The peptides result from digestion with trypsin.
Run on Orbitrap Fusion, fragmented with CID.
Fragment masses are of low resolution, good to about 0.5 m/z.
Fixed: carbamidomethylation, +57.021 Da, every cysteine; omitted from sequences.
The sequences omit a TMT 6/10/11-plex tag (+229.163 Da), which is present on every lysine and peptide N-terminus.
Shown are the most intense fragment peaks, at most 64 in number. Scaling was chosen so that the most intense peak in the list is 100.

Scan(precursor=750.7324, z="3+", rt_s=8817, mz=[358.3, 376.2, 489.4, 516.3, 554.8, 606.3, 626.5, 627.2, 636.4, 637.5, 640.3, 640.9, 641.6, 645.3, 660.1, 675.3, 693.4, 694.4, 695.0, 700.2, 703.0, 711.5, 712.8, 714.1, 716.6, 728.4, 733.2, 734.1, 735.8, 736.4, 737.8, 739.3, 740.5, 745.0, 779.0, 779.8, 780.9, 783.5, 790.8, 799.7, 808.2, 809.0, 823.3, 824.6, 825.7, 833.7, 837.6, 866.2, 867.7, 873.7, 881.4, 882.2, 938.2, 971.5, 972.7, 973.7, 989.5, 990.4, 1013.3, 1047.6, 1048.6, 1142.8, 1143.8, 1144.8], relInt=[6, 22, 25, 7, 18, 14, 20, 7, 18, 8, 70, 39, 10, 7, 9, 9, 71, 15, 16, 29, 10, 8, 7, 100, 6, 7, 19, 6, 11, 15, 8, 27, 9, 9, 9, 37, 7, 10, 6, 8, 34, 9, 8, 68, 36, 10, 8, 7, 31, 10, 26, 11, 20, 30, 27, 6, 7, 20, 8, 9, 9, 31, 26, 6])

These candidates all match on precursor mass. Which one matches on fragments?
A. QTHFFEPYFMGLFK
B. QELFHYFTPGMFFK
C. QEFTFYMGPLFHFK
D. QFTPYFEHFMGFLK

Final answer: D, QFTPYFEHFMGFLK. Series b and y, matched ions: 11 for A, 7 for B, 7 for C and 21 for D.

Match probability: 0.99
Identified fragments:
mz,ion
714.1,b9(2+)
693.4,y4
640.3,b8(2+)
824.6,y5
779.8,b10(2+)
825.7,y5 M+1
808.2,b11(2+)
1142.8,b7
971.5,y6
881.4,b12(2+)
1143.8,b7 M+1
489.4,y2
376.2,y1
938.2,b13(2+) or y13-18(2+)
554.8,y7(2+)
636.4,y3
694.4,y4 M+1
606.3,b3
873.7,y12(2+)
745.0,parent-18(3+)
823.3,y11(2+)
637.5,y3 M+1